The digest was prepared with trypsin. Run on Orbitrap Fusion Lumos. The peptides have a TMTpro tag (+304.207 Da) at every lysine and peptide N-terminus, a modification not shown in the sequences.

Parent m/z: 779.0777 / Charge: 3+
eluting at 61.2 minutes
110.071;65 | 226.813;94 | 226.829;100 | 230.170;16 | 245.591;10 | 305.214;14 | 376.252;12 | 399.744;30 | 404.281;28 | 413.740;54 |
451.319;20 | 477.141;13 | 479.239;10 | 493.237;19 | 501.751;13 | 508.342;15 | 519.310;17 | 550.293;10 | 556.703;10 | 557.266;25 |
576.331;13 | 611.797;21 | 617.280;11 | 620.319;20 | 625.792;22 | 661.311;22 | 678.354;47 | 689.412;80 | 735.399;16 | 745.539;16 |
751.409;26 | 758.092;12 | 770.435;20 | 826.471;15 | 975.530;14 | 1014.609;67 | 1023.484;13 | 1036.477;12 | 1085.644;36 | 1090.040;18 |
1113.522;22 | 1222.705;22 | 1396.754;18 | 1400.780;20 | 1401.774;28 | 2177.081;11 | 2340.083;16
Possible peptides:
#1 AEDHNNQHAPLFLQQLR - 0.90
Modified residues: only the fixed ones
Molecular formula: C96[13C]7H160N30[15N]2O30
Calculated mass: 2334.2154 Da
Bonds covered: 6 of 16
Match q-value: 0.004
Neutral mass: 2334.211 Da
Peak assignments: y8 1014.609 | H immonium 110.071 | y9 1085.644 | b7^2 557.266 | b7 1113.522 | y10 1222.705 | b9^2 661.311 | b8^2 625.792 | b3 620.319 | b6^2 493.237 | cleaved tag 305.214 | b1 376.252 | b8-NH3^2 617.280